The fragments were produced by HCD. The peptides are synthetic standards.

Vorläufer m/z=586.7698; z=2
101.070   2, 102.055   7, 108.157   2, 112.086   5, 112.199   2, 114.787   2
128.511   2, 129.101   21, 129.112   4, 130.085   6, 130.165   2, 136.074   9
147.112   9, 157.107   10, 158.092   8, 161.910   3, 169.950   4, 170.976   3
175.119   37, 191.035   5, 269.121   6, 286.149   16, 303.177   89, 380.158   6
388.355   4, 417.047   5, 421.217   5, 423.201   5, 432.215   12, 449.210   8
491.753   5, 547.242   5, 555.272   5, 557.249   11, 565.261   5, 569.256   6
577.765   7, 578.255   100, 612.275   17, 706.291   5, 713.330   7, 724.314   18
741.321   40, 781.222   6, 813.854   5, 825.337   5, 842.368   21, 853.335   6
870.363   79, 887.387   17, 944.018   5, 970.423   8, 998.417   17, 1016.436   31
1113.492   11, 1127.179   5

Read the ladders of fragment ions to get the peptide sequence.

For precursor m/z 586.7698 and charge 2+: neutral mass 1171.525 Da.

y series, C-terminal residue first, counted from water plus a proton (19.018):
y1 175.119: +156.101 = R
y2 303.177: +128.058 = Q
y3 432.215: +129.038 = E
y5 724.314: +292.099 = tentatively E + Y, order unknown
y6 887.387: +163.073 = Y
y7 1016.436: +129.049 = E
Final y -> MH+: 156.10 = R

b series (read from the N-terminus; start 1.007, a proton):
b2 286.149: +285.142 = tentatively E + R, or V + W, order unknown
b3 449.210: +163.061 = Y
b4 612.275: +163.065 = Y
b5 741.321: +129.046 = E
b6 870.363: +129.042 = E
b7 998.417: +128.054 = Q
MH+ minus water minus the last b ion: 156.10 = R

The assignment is REYYEEQR, and calculation gives its mass as 1171.526 Da.

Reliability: 0.99
Labelled peaks:
| m/z | ion |
|---|---|
| 175.119 | y1 |
| 303.177 | y2 |
| 432.215 | y3 |
| 724.314 | y5 |
| 887.387 | y6 |
| 1016.436 | y7 |
| 286.149 | b2 |
| 449.210 | b3 |
| 612.275 | b4 |
| 741.321 | b5 |
| 870.363 | b6 |
| 998.417 | b7 |
| 157.107 | y1-H2O |
| 158.092 | y1-NH3 |
| 269.121 | b2-NH3 |
| 853.335 | b6-NH3 |
| 129.112 | a1 |
| 421.217 | a3 |
| 842.368 | a6 |
| 970.423 | a7 |
| 577.765 | prec-H2O²⁺ |
| 578.255 | prec-NH3²⁺ |
| 101.070 | Q immonium |
| 102.055 | E immonium |
| 112.086 | R-NH3 immonium |
| 136.074 | Y immonium |